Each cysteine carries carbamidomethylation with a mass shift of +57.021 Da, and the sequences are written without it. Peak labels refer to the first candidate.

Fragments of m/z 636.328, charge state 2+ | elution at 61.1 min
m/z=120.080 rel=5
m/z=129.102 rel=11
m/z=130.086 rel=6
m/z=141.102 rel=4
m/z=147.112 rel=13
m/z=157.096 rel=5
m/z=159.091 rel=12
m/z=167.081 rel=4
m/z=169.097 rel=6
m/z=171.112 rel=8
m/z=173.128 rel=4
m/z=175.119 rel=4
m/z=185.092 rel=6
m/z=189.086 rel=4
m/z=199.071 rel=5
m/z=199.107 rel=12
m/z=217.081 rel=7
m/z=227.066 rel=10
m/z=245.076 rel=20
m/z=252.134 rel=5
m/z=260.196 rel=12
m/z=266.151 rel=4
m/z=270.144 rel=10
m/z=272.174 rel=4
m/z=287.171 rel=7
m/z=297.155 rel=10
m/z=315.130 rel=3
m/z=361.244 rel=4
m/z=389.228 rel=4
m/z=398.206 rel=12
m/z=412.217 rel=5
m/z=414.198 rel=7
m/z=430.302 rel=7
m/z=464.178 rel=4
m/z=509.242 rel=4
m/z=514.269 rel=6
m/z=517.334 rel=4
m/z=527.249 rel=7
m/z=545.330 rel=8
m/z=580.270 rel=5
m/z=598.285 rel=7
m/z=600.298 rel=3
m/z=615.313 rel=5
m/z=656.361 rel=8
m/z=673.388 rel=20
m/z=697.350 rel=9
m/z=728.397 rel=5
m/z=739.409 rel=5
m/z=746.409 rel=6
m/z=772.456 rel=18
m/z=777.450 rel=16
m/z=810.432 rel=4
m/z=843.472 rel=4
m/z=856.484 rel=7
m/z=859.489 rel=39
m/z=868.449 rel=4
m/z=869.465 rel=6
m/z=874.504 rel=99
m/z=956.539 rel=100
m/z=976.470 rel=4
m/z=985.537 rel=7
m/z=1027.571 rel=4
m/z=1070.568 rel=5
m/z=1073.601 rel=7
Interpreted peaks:
147.112  y1 +K
260.196  y2 +L
430.302  y4 +AV
545.330  y5 +D
673.388  y6 +Q
772.456  y7 +V
859.489  y8 +S
956.539  y9 +P
1027.571  y10 +A
245.076  b2 +ED
129.102  y1-H2O
130.086  y1-NH3
656.361  y6-NH3
227.066  b2-H2O
217.081  a2
141.102  AP-CO internal
157.096  PS-CO internal
167.081  PS-H2O internal
169.097  AP internal
171.112  AV internal
185.092  PS internal
315.130  QDA internal
412.217  PSVQ internal
414.198  VQDA internal
527.249  PSVQD internal
598.285  PSVQDA internal
Sequences that fit:
#1 EDAPSVQDAVLK (confidence 99%)
Modifications: none
Molecular formula: C54H90N14O21
Calculated mass: 1270.6405 Da
Cleavages seen: 9 of 11
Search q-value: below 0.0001
From protein: Uncharacterized protein (g.30520, A0A1B6EWJ2)
Measured neutral mass: 1270.641 Da
Stretches of unproven order: E1-D2, A9-V10
Probably mixed in: TPAQPPYGVTLK/2 at m/z 636.35, with b2 199.107, b3 270.144, y3 361.244, b4 398.206, y5 517.334, y7 777.450, y8 874.504, y10 1073.601

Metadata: Conditions of this sample: organism: Cuerna striata; material: spermatostyles (pooled from several males); extract: SDS-PAGE gel slice, in-gel tryptic digest; fraction: gel slice 2. Enzyme: trypsin. Instrument | Orbitrap Fusion Lumos.